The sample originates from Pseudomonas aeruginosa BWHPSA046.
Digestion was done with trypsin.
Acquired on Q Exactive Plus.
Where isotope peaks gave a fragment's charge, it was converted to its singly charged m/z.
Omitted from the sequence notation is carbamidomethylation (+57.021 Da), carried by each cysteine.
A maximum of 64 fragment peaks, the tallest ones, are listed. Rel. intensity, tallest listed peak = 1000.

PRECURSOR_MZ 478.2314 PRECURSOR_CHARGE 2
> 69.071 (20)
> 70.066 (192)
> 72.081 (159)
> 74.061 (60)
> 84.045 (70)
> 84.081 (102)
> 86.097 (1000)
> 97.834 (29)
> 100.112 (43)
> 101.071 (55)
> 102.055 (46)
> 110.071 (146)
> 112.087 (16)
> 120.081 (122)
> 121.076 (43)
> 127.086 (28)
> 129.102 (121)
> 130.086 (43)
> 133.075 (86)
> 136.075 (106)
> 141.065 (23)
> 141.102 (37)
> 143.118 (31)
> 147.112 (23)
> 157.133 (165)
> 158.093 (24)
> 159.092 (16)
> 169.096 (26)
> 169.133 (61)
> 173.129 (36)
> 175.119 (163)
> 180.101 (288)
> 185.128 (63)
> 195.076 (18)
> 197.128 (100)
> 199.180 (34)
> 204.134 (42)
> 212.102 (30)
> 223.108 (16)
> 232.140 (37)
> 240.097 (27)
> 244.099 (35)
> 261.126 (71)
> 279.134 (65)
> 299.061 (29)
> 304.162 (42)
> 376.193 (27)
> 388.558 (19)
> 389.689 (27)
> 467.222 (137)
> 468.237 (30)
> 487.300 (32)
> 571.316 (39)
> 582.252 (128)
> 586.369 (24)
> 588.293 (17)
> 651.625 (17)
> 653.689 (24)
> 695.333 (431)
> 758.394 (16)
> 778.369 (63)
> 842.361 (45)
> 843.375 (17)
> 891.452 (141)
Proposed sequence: LM[Oxidation]LDYER
How sure: high, 99%
Calculated monoisotopic mass: 954.4481 Da; Mass error: +0.2 ppm; Share of listed intensity explained: 47%; Bond coverage: 6 of 6; Neutral mass: 954.448 Da; Order not shown by the fragments: none
Annotation: 84.045 imm. E-H2O | 86.097 imm. L/I | 102.055 imm. E | 112.087 imm. R-NH3 | 136.075 imm. Y | 158.093 y_1-NH3+ | 175.119 y_1+ | 197.128 b_2-CH4SO+ | 261.126 b_2+ | 304.162 y_2+ | 467.222 y_3+ | 582.252 y_4+ | 695.333 y_5+ | 778.369 y_6-CH4SO+ | 842.361 y_6+